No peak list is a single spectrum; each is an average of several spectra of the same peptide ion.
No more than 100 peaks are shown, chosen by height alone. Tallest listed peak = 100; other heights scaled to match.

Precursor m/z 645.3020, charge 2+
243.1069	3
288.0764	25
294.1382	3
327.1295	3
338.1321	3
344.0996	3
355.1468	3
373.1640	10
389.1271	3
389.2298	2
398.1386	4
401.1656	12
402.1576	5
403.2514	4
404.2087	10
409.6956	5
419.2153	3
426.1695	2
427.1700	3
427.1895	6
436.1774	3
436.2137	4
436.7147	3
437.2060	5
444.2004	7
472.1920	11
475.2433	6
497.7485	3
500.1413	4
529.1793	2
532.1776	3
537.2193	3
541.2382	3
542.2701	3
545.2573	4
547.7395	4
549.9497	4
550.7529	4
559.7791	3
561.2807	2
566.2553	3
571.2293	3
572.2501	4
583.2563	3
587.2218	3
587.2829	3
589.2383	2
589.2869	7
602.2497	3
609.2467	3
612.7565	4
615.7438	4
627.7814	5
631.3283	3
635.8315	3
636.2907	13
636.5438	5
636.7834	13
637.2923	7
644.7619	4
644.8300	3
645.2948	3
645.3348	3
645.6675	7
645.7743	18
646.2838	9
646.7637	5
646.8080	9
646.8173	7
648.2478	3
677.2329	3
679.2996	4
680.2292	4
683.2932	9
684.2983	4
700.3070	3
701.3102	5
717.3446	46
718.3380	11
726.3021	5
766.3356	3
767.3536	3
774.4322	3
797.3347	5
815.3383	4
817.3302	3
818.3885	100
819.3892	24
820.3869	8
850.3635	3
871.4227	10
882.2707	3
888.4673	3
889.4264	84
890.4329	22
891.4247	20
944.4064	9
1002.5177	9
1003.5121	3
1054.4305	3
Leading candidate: GDDLATQNAADAK
Estimated probability: 99%
Formula: C51H84N16O23
Share of listed intensity explained: 67%
Bond coverage: 7 of 12
Residues the ladder does not order: G1-D3, A10-K13
Labelled peaks: 818.39 [y8] | 889.43 [y9] | 717.34 [y7] | 288.08 [b3] | 819.39 [y8 M+1] | 890.43 [y9 M+1] | 891.42 [y9 M+2] | 636.78 [precursor-NH3++] | 636.29 [precursor-H2O++] | 401.17 [b4] | 472.19 [b5] | 718.34 [y7 M+1] | 404.21 [y4] | 871.42 [y9-H2O] | 373.16 [a4] | 1002.52 [y10] | 683.29 [b7-H2O] | 820.39 [y8 M+2] | 589.29 [y6] | 637.29 [precursor-NH3++ M+1] | 444.20 [a5] | 475.24 [y5] | 409.70 [y8++] | 797.33 [b8-H2O] | 701.31 [b7] | 815.34 [b8] | 436.21 [y9-H2O++] | 550.75 [y11-NH3++] | 684.30 [b7-H2O M+1] | 572.25 [y6-NH3] | 243.11 [int(QN)] | 700.31 [y7-NH3] | 1054.43 [b11-H2O] | 645.29 [precursor++] | 436.71 [y9-H2O++ M+1] | 1003.51 [y10 M+1]

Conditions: Source species: Zea mays. Fragmentation mode: CID.